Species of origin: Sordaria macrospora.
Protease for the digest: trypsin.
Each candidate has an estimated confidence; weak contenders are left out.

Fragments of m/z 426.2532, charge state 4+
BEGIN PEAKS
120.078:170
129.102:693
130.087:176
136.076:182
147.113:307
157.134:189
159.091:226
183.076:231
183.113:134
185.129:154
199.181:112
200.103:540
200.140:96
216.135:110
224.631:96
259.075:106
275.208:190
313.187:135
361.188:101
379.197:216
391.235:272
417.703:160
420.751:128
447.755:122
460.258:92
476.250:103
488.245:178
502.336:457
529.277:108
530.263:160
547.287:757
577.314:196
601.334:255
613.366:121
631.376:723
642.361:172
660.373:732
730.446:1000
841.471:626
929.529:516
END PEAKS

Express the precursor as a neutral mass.
Computed: 1700.984 Da. Method: (m/z − 1.00728) × 4.

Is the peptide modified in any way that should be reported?
No modification to report.

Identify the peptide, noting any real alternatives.
SKYPALLAQVEGGIKK (99%)

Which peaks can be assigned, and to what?
129.102 = y1-H2O | 130.087 = y1-NH3 | 136.076 = imm. Y | 147.113 = y1 | 157.134 = int AL-CO | 185.129 = int AL | 200.103 = int AQ | 216.135 = b2 | 275.208 = y2 | 313.187 = int LAQ | 361.188 = b3-H2O | 379.197 = b3 | 420.751 = y8-H2O++ | 460.258 = int KYPA | 476.250 = b4 | 502.336 = y5 | 529.277 = b5-H2O | 530.263 = b5-NH3 | 547.287 = b5 | 613.366 = y6-H2O | 631.376 = y6 | 642.361 = b6-H2O | 660.373 = b6 | 730.446 = y7 | 841.471 = y8-NH3

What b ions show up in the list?
b2, b3, b4, b5 and b6.

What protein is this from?
Translin (SMACR_06546, A0A8S8ZUJ5), residues 55 to 70.

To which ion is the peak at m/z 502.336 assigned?
The peak at m/z 502.336 is y5: the last 5 residues (GGIKK), charge 1+.

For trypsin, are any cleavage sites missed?
Missed cleavage count: 2; located after K2 and K15.